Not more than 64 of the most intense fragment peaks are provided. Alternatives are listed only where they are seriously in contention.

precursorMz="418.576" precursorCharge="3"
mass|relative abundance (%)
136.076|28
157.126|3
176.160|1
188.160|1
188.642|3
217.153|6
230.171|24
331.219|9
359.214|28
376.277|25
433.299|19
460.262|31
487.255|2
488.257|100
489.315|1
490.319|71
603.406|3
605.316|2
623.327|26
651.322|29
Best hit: [TMT6plex]-EEYLGGK[TMT6plex]
How sure: very strong, 99%
PTMs: a TMT 6/10/11-plex tag on the N-terminus and a TMT 6/10/11-plex tag on K7
Chemical formula: C51[13C]8H94N10[15N]2O17
Theoretical neutral mass: 1252.7069 Da
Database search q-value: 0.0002
Observed mass: 1252.706 Da
Peak identities:
mz,ion
136.076,imm Y
188.642,y1++
217.153,y2++
230.171,tag ion
331.219,a1+
359.214,b1+
376.277,y1+
433.299,y2+
460.262,a2+
488.257,b2+
490.319,y3+
603.406,y4+
623.327,a3+
651.322,b3+

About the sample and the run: The sample was prepared from Drosophila melanogaster. Recorded for this sample: run type: fraction series; strain: w1118; material: thorax (skeletal muscle), male; mixed conditions: age 1 week and 8 weeks; fraction: 11. Proteolysis: trypsin. Instrument: Orbitrap Fusion, HCD.